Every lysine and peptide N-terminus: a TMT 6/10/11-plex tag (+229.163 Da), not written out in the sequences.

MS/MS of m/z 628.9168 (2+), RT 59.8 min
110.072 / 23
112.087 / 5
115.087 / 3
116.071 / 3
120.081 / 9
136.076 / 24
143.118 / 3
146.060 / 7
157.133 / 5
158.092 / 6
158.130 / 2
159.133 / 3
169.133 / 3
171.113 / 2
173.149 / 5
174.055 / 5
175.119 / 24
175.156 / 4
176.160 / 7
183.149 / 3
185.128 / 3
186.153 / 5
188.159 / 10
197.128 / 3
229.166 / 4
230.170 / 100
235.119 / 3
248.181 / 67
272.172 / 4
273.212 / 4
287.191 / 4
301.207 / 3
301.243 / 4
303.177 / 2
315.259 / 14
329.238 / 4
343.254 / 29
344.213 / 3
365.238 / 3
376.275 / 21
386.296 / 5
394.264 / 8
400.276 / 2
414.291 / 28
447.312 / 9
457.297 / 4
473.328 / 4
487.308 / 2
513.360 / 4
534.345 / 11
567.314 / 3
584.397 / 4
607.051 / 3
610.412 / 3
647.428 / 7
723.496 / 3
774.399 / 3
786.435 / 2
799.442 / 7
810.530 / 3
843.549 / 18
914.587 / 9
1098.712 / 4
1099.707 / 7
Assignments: 376.28 y1 | 447.31 y2 | 534.35 y3 | 647.43 y4 | 843.55 y6 | 914.59 y7 | 343.25 b1 | 414.29 b2 | 610.41 b4 | 723.50 b5 | 810.53 b6 | 365.24 y5-NH3++ | 315.26 a1 | 386.30 a2 | 230.17 cleaved tag
Suggested sequence: LAPVLSAK 99%
Molecular formula: C53[13C]8H107N11[15N]2O14 | Error: -6.3 ppm | Bonds covered: 6 of 7 | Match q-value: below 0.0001 | Taxon: Equus caballus | Residues whose order the peaks leave open: P3-V4

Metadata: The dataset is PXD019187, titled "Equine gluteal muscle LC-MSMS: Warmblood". Species of origin: Equus caballus. Experimental condition: strain: Warmblood; material: gluteus medius muscle; mixed groups: myofibrillar myopathy and control horses in one TMT10 set; extract: RIPA buffer protein extract, tryptic peptides. The digest was prepared with trypsin. For these measurements the instrument was Q Exactive HF.